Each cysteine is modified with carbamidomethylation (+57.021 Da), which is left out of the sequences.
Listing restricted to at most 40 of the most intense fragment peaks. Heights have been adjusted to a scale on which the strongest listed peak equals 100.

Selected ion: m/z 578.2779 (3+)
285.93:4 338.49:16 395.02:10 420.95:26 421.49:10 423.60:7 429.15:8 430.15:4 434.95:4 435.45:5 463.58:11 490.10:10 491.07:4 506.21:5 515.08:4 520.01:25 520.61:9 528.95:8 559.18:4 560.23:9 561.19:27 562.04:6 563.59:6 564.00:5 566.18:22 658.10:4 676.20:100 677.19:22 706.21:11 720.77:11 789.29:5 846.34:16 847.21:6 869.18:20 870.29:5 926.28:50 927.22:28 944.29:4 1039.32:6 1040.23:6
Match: EYFHFYGLDAETLK
Match confidence: very likely, 90%
Chemical formula: C83H113N17O24
Calculated mass: 1731.8144 Da
Share of listed intensity explained: 72%
Backbone bonds with an ion: 6 of 13
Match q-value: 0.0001
Measured neutral mass: 1731.812 Da
Order taken from the database: E1-Y2, F3-Y6, E11-K14
Interpreted peaks: 490.10: y4, 561.19: y5 +A, 676.20: y6 +D, 338.49: y6++, 789.29: y7 +L, 395.02: y7++, 846.34: y8 +G, 423.60: y8++, 720.77: y12++, 944.29: b7, 528.95: b8++ +L, 658.10: y6-H2O, 559.18: b4-H2O, 706.21: b5-H2O, 869.18: b6-H2O, 926.28: b7-H2O, 463.58: b7-H2O++, 1039.32: b8-H2O, 491.07: y4 isotope, 562.04: y5 isotope, 677.19: y6 isotope, 847.21: y8 isotope, 870.29: b6-H2O isotope, 927.22: b7-H2O isotope

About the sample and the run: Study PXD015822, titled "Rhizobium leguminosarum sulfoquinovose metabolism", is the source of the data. This one is from Rhizobium cf. leguminosarum. Sample details: material: whole cell lysate; treatment: sulfoquinovose. The protease here was trypsin. MS2 spectra: CID, acquired on LTQ Orbitrap Elite. Fragment tolerance: 0.5 m/z.